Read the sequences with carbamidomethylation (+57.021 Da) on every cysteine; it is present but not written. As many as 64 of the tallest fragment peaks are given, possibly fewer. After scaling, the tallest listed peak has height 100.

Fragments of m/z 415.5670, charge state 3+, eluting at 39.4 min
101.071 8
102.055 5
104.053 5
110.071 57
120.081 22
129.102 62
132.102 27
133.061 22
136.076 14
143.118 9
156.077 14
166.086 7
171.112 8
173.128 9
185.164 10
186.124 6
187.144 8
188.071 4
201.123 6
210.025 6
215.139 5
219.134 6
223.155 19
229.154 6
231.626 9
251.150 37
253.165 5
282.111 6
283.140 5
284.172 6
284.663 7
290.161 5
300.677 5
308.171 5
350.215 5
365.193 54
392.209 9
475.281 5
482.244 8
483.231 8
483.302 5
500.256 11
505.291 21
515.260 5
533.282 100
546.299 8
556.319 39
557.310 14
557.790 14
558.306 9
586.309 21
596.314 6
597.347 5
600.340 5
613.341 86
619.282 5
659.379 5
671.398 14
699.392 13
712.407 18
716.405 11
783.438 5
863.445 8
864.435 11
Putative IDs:
1) HLGGPAVGPRGNL	almost certain, 99%
Mods: none | Elemental formula: C54H89N19O15 | Monoisotopic mass: 1243.6786 Da | Mass error: +0.5 ppm | Matched intensity: 53% | Bond coverage: 8 of 12 | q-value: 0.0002 | Neutral mass: 1243.679 Da | Order not shown by the fragments: H1-L2, P9-N12
Fragment assignments: H immonium at 110.071, y1 at 132.102, int LG-CO at 143.118, int LG at 171.112, a2 at 223.155, b5++ at 231.626, b2 at 251.150, int GGPA at 283.140, b3-H2O at 290.161, b3 at 308.171, b4 at 365.193, a6 at 505.291, b6 at 533.282, y5 at 556.319, y6-NH3 at 596.314, y6 at 613.341, y7 at 712.407

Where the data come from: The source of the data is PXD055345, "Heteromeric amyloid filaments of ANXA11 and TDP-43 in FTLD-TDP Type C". Organism: Homo sapiens. Sample details: material: prefrontal cortex, sarkosyl-insoluble filament extract; clinical group: FTLD-TDP type C; extract: sarkosyl-insoluble, chymotrypsin digest; fraction: 3. Digested with chymotrypsin. MS2 spectra: HCD, acquired on Q Exactive Plus.